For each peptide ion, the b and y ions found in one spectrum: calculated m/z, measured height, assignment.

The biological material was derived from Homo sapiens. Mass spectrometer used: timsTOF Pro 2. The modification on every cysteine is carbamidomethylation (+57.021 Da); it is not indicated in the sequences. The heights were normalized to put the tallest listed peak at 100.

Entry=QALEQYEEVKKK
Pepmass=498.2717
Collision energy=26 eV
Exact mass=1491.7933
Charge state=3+
   mass/charge      abundance     Annotation
--------------------------------------------
       403.303           66.5           y(3)
       442.230           34.9           b(4)
       502.371           52.3           y(4)
       590.814          100.0        y(9)^2+
       631.414           77.8           y(5)
       733.352           38.3           b(6)
       760.456           32.9           y(6)
       923.520           45.6           y(7)
$$$$

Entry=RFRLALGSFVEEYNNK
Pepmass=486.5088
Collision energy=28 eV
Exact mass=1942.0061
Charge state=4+
   mass/charge      abundance     Annotation
--------------------------------------------
       375.199           40.5           y(3)
       407.756           44.2        b(7)^2+
       451.272           89.3        b(8)^2+
       524.806          100.0        b(9)^2+
       538.262           15.9           y(4)
       574.340           26.6       b(10)^2+
       638.862           27.2       b(11)^2+
       644.399           19.1           b(5)
       667.305           32.4           y(5)
       742.375           11.6       y(13)^2+
       757.483           22.3           b(6)
       796.347           30.9           y(6)
       895.416           10.1           y(7)
       901.537           17.1           b(8)
      1048.605           15.3           b(9)
$$$$

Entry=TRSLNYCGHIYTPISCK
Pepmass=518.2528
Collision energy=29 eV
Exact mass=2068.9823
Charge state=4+
   mass/charge      abundance     Annotation
--------------------------------------------
       258.156           89.6           b(2)
       353.184           28.4        y(6)^2+
       394.175           94.8           y(3)
       458.272           58.2           b(4)
       507.260           59.7           y(4)
       545.248           90.3        b(9)^2+
       572.315           63.4           b(5)
       588.298           74.6       y(10)^2+
       601.790           66.4       b(10)^2+
       604.312           74.6           y(5)
       668.313          100.0       y(11)^2+
       683.322           85.1       b(11)^2+
       735.378           56.0           b(6)
       868.423           35.8           y(7)
       981.507           44.0           y(8)
$$$$

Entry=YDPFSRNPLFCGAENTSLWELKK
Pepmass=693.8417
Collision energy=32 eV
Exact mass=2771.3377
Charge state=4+
   mass/charge      abundance     Annotation
--------------------------------------------
       279.098           49.1           b(2)
       352.211           68.1        y(5)^2+
       388.292           21.6           y(3)
       440.701           34.1        b(7)^2+
       489.227           42.7        b(8)^2+
       502.792           40.1        y(8)^2+
       517.334          100.0           y(4)
       523.219           33.6           b(4)
       545.769           60.8        b(9)^2+
       559.814           45.3        y(9)^2+
       610.251           63.8           b(5)
       624.335           83.2       y(10)^2+
       688.364           50.9       y(12)^2+
       703.414           59.0           y(5)
       768.380           61.6       y(13)^2+
       816.498           47.0           y(6)
       827.870           41.4       b(14)^2+
       841.914           60.8       y(14)^2+
       880.395           26.7           b(7)
       903.530           26.7           y(7)
       946.982           37.9       y(16)^2+
      1004.578           25.0           y(8)
      1090.532           54.7           b(9)
      1118.620           23.3           y(9)
      1247.631           19.0       y(21)^2+
      1247.663           20.3          y(10)
      1318.700           27.6          y(11)
      1375.722           10.8          y(12)
      1535.752           15.1          y(13)
$$$$

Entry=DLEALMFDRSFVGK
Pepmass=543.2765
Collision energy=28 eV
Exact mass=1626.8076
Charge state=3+
   mass/charge      abundance     Annotation
--------------------------------------------
       229.118            8.4           b(2)
       347.206           21.9        y(6)^2+
       358.161           27.2           b(3)
       478.253           24.0        y(8)^2+
       543.774           23.8        y(9)^2+
       600.316           36.7       y(10)^2+
       635.834           49.0       y(11)^2+
       693.404            2.3           y(6)
       700.356          100.0       y(12)^2+
       756.898           25.2       y(13)^2+
       955.500           21.1           y(8)
      1086.540           12.1           y(9)
      1199.624           15.8          y(10)
$$$$

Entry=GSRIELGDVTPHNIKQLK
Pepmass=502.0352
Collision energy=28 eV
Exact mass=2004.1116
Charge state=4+
   mass/charge      abundance     Annotation
--------------------------------------------
       301.162           32.8           b(3)
       328.690           67.6        b(6)^2+
       414.246            9.6           b(4)
       440.772           38.0        y(7)^2+
       489.298           63.6        y(8)^2+
       514.772           36.8       b(10)^2+
       516.350           30.4           y(4)
       539.822           58.4        y(9)^2+
       543.289          100.0           b(5)
       563.299           86.4       b(11)^2+
       589.356           47.6       y(10)^2+
       629.434           30.4           y(5)
       631.828           80.4       b(12)^2+
       646.870           49.6       y(11)^2+
       656.373           31.2           b(6)
       675.380           70.4       y(12)^2+
       713.394           23.2           b(7)
       743.477           15.2           y(6)
       828.421           25.2           b(8)
       873.468           21.6       b(16)^2+
       880.536           48.4           y(7)
       977.589           35.6           y(8)
      1028.537           12.4          b(10)
$$$$

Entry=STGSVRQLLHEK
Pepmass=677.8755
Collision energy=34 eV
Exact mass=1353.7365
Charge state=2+
   mass/charge      abundance     Annotation
--------------------------------------------
       276.155          100.0           y(2)
       413.214           72.3           y(3)
       526.298           83.2           y(4)
       588.310           34.4           b(6)
       829.453           63.9           b(8)
       923.542           58.0           y(7)
       942.537           43.7           b(9)
      1079.596           99.2          b(10)
      1166.664           53.8          y(10)
$$$$

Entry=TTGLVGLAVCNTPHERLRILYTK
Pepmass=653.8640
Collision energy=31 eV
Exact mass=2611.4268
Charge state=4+
   mass/charge      abundance     Annotation
--------------------------------------------
       260.124           65.5           b(3)
       373.208           80.7           b(4)
       411.224           68.1           y(3)
       642.382           31.9           b(7)
       713.419          100.0           b(8)
       713.420           77.3       y(11)^2+
       820.965           95.8       y(13)^2+
       900.981           53.8       y(14)^2+
       950.515           89.1       y(15)^2+
       986.033           53.8       y(16)^2+
      1042.575           99.2       y(17)^2+
      1062.678           47.1           y(8)
      1071.086           82.4       y(18)^2+
      1120.620           65.5       y(19)^2+
$$$$

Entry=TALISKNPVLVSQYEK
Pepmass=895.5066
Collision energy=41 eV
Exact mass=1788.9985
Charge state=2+
   mass/charge      abundance     Annotation
--------------------------------------------
       286.176           65.5           b(3)
       399.260          100.0           b(4)
       439.219           17.2           y(3)
       486.292           75.9           b(5)
       654.309           65.5           y(5)
       728.430           49.7           b(7)
       753.378           31.0           y(6)
       924.551           91.0           b(9)
      1037.635           36.5          b(10)
      1062.583           36.5           y(9)
      1136.704           43.5          b(11)
      1176.626           42.7          y(10)
      1391.753           29.7          y(12)
$$$$

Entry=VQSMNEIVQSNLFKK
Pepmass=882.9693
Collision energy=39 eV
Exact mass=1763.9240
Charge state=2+
   mass/charge      abundance     Annotation
--------------------------------------------
       315.166          100.0           b(3)
       422.276           54.1           y(3)
       649.403           99.2           y(5)
       689.292           65.3           b(6)
       736.435           54.1           y(6)
       802.376           95.2           b(7)
       864.494           60.5           y(7)
       963.562           76.6           y(8)
      1029.503            8.1           b(9)
      1076.646           17.7           y(9)
      1319.732           46.0          y(11)
$$$$